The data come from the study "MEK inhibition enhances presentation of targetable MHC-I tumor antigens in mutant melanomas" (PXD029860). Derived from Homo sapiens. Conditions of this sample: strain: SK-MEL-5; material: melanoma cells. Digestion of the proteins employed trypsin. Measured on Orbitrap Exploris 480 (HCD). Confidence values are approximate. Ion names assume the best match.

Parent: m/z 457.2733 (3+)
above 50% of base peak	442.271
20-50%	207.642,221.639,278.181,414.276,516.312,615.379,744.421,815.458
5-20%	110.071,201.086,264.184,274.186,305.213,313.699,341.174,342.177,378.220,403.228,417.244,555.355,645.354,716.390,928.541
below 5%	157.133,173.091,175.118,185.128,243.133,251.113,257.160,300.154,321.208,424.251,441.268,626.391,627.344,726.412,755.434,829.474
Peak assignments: 110.071 is immonium H; 157.133 is internal LA-CO; 173.091 is internal AE-CO; 185.128 is internal LA; 201.086 is internal AE; 221.639 is b1++; 243.133 is internal LE; 257.160 is y2-NH3; 274.186 is y2; 278.181 is b2++; 300.154 is internal AEV; 305.213 is tag ion; 313.699 is b3++; 378.220 is b4++; 403.228 is y3; 414.276 is a1; 442.271 is b1; 516.312 is y4; 555.355 is b2; 615.379 is y5; 626.391 is b3; 726.412 is y6-H2O; 744.421 is y6; 755.434 is b4; 815.458 is y7; 928.541 is y8
Best candidate: (tmtpro)-HLAEVLERV
Assignment confidence: 90%
Modifications: a TMTpro tag on the N-terminus | Chemical formula: C55[13C]7H105N15[15N]2O17 | Theoretical neutral mass: 1368.8050 Da | Precursor error: -5.0 ppm | Share of listed intensity explained: 77% | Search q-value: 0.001 | Protein: E3 ubiquitin-protein ligase BRE1A (RNF20, Q5VTR2) | Position in protein: 291-299 | Neutral mass: 1368.798 Da